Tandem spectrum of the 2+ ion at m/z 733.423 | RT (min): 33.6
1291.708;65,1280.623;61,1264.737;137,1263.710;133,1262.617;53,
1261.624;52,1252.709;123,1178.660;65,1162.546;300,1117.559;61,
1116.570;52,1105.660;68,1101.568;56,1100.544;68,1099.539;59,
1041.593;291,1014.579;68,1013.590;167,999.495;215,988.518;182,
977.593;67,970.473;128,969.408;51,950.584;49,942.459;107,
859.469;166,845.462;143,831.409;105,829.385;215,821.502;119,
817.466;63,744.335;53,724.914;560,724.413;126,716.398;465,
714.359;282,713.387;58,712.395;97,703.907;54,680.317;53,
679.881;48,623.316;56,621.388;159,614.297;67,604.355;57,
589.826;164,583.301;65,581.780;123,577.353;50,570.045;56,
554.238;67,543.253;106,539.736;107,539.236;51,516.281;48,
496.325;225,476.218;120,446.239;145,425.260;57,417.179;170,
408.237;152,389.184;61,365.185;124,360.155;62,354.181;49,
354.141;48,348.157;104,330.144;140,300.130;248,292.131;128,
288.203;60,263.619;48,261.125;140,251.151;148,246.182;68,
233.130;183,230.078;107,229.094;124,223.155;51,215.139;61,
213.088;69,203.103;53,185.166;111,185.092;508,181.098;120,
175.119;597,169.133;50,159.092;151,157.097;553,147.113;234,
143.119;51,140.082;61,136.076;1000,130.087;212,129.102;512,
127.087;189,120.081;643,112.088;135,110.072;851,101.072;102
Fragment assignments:
175.119  y1+
288.203  y2+
425.260  y3+
621.388  y5+
821.502  y7+
977.593  y9+
1105.660  y10+
1252.709  y11+
845.462  b7+
1041.593  b9+
1178.660  b10+
589.826  b10++
1291.708  b11+
408.237  y3-NH3+
604.355  y5-NH3+
714.359  b6-H2O+
817.466  a7+
1013.590  a9+
724.413  parent-H2O++
724.914  parent-NH3++
101.072  immonium Q
110.072  immonium H
112.088  immonium R-NH3
120.081  immonium F
First choice: (+57.02)-RFQGVSLPVHLR - 85%; other - 15%
Cleavages seen: 8 of 11 | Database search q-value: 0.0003 | Species: Homo sapiens | Neutral mass: 1464.831 Da | Order not shown by the fragments: G4-V5, S6-L7, P8-V9

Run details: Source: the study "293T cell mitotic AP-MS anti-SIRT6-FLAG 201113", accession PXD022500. The sample derives from Homo sapiens. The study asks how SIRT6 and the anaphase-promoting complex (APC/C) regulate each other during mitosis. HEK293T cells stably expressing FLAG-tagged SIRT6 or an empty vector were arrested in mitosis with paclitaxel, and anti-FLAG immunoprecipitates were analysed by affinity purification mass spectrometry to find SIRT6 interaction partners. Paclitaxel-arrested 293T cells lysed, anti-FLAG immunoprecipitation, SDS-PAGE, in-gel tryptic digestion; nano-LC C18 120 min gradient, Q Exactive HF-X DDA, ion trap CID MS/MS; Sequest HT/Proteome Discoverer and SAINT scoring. Sample conditions: strain: HEK293T; material: cells; treatment: paclitaxel (mitotic arrest); time: mitosis; medium: DMEM with 10% fetal bovine serum; extract: anti-FLAG immunoprecipitation, in-gel digest. The protein sample was treated with trypsin for digestion. For these spectra the fragmentation method was HCD.